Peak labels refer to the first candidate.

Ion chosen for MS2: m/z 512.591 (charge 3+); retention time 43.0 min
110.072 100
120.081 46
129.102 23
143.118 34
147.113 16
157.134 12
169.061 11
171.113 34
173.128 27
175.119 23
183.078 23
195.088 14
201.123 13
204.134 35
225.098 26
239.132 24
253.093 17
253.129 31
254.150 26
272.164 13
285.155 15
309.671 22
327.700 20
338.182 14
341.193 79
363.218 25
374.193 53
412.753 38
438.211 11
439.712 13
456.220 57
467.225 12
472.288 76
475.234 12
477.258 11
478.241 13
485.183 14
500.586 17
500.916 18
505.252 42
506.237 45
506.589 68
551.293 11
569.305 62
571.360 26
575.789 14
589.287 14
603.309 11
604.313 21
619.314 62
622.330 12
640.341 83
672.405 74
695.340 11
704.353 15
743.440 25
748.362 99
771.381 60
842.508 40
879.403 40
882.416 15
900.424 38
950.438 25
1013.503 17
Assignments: none made
Rank 1: not identified
Observed mass: 1534.751 Da

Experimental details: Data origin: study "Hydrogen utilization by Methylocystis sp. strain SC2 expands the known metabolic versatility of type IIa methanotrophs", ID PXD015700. Species of origin: Methylocystis hydrogenophila. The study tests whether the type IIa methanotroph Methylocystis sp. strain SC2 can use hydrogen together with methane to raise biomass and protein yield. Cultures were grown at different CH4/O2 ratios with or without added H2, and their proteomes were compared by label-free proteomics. Sample details: strain: SC2; material: cells. Proteolysis was carried out with trypsin. Measurements were performed with Q Exactive as the instrument.